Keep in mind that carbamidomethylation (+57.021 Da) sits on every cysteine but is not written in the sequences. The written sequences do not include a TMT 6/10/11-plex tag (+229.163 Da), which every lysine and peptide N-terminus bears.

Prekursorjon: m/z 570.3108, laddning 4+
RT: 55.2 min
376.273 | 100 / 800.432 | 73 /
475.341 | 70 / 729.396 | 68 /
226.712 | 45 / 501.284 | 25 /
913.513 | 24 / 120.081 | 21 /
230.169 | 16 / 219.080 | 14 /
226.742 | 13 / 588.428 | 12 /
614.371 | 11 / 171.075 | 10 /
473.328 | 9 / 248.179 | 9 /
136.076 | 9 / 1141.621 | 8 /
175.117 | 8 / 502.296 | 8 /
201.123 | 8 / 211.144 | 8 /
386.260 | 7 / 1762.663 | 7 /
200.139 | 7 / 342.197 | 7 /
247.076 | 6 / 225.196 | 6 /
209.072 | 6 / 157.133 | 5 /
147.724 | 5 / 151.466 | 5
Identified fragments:
- 376.273: y(1) +K
- 475.341: y(2) +V
- 588.428: y(3) +L
- 386.260: b(2) +GV
- 501.284: b(3) +D
- 614.371: b(4) +L
- 729.396: b(5) +D
- 800.432: b(6) +A
- 913.513: b(7) +L
- 1141.621: b(9) +LD
- 219.080: internal-MS
- 247.076: internal-DM
- 342.197: internal-LLD
- 230.169: tag ion
- 502.296: b(3) 13C
Matches: {"GVDLDALLDMSTDDLVK": "99%"}
Mods: only the fixed ones; Formula: C93[13C]8H170N20[15N]2O34S; Theoretical neutral mass: 2277.2180 Da; Measured neutral mass: 2277.214 Da; Order taken from the database: G1-V2, L8-D9, M10-D14

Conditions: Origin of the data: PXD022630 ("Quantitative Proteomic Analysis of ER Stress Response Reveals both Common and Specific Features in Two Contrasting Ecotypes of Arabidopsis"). Material from Arabidopsis thaliana was analysed. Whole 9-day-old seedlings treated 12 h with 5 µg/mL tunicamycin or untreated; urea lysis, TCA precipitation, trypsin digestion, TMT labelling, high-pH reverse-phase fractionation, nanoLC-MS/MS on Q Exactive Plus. Sample conditions: material: whole seedlings. The peptides result from digestion with trypsin. Note that fragmentation was by HCD.